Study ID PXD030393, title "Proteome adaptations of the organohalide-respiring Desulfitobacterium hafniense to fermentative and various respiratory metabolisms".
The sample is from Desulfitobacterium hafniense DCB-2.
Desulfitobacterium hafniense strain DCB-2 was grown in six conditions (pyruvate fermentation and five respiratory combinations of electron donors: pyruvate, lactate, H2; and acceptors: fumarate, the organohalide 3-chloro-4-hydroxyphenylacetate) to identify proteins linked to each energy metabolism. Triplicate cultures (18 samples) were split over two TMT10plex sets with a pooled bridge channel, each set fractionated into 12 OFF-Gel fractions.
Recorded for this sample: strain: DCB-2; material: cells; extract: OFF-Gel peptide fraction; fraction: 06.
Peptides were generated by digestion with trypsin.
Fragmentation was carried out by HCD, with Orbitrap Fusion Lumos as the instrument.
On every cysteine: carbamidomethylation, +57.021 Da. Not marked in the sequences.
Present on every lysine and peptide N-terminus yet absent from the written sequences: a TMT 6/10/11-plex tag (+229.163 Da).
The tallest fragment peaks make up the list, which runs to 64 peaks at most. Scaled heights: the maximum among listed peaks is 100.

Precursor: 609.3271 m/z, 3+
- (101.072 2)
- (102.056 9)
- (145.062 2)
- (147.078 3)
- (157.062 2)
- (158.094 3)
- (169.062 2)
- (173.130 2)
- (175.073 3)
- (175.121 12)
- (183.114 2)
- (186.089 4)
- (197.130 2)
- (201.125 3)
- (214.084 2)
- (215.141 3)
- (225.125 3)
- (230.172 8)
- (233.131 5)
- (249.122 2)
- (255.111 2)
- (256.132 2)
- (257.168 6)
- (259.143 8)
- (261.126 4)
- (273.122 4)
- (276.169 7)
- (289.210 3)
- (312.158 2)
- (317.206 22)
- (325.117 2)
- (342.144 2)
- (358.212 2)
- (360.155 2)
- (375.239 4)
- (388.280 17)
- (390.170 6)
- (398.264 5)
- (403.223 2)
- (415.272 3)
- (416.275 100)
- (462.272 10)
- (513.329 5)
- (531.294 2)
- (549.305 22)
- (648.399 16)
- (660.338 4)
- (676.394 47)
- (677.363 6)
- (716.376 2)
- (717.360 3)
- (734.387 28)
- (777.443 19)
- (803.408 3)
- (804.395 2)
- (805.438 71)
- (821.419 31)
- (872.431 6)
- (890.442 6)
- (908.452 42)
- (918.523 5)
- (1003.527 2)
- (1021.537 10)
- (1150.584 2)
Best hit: SVPYQ(deam)LSSGQSSVTR
Estimated confidence: 99%
PTMs: deamidation on Q5 | Theoretical neutral mass: 1824.9420 Da | Taxon: Desulfitobacterium hafniense | Neutral mass: 1824.959 Da
Interpreted peaks:
mz,ion
101.072,Q immonium
145.062,internal-SG
147.078,internal-SS-28
157.062,internal-SS-18
158.094,y1-17
173.130,internal-LS-28
175.073,internal-SS
175.121,y1
183.114,internal-LS-18
186.089,internal-GQ
197.130,internal-VP
201.125,internal-LS
230.172,intact tag
233.131,internal-PY-28
255.111,internal-SGQ-18
259.143,y2-17
261.126,internal-PY
273.122,internal-SGQ
276.169,y2
289.210,a1
317.206,b1
358.212,y3-17
360.155,internal-SSGQ
375.239,y3
388.280,a2
390.170,internal-PYQ(deam)
398.264,b2-18
416.275,b2
462.272,y4
513.329,b3
531.294,y5-18
549.305,y5
648.399,a4
660.338,y6-17
676.394,b4
677.363,y6
716.376,y7-18
717.360,y7-17
734.387,y7
777.443,a5
803.408,y8-18
804.395,y8-17
805.438,b5
821.419,y8
890.442,y9-18
908.452,y9
918.523,b6
1003.527,y10-18
1021.537,y10
1150.584,y11